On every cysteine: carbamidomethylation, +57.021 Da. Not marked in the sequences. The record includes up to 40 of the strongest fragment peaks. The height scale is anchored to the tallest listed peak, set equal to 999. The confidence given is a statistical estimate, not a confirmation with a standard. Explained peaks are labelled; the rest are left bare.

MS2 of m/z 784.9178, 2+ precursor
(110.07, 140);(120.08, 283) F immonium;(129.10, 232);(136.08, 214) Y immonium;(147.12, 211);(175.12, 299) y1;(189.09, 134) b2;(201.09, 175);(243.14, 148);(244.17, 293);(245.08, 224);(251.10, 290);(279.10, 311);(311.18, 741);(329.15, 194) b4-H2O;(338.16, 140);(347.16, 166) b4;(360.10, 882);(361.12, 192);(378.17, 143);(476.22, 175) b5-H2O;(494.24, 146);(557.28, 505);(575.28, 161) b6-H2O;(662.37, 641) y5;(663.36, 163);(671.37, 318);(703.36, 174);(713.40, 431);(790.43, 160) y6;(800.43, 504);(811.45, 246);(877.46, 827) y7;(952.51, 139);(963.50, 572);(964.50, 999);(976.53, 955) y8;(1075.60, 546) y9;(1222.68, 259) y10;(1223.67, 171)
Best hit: STGTFVVSQPLNYR, probability 99%
Modifications: none
Precursor mass error: +13.8 ppm
Bonds covered: 8 of 13
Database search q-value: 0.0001
Protein's organism: Homo sapiens
Order not fixed by the main ion series: S1-T2, G3-T4, P10-Y13

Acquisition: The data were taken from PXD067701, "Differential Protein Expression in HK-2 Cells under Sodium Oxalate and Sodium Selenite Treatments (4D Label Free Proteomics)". Organism: Homo sapiens. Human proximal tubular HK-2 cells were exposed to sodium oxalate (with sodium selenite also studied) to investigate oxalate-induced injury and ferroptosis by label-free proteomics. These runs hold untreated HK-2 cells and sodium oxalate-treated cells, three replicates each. Sample conditions: strain: HK-2; material: cells. Protease: trypsin. Which instrument and fragmentation? Q Exactive and HCD.